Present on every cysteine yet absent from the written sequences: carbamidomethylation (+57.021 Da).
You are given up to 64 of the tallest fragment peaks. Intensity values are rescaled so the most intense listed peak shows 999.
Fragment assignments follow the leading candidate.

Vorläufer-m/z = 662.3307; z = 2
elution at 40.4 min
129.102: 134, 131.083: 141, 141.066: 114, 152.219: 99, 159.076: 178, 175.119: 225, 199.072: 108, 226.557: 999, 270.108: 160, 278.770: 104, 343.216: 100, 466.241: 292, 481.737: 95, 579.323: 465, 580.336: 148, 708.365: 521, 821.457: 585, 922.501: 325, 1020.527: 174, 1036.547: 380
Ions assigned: y1 +R 175.119, y3 +YQ 466.241, y4 +L 579.323, y5 +E 708.365, y6 +L 821.457, y7 +T 922.501, y8 +N 1036.547, b2 +AS 159.076, b2-H2O 141.066, b3-H2O 270.108, a2 131.083
Sequence: ASENTLELYQR
Confidence: confident, 99%
Modifications: none; Elemental formula: C56H90N16O21; Error: +0.2 ppm; Explained intensity: 63%; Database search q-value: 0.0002; Observed mass: 1322.647 Da; Residues the ladder does not order: A1-S2, Y9-Q10

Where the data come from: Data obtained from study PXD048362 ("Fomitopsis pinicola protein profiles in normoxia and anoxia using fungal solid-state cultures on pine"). Taxon: Fomitopsis pinicola. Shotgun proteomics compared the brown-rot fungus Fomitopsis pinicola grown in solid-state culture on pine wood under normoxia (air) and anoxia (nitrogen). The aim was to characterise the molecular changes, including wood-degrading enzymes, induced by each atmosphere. The peptides result from digestion with trypsin. Spectra were acquired on Orbitrap Exploris 480.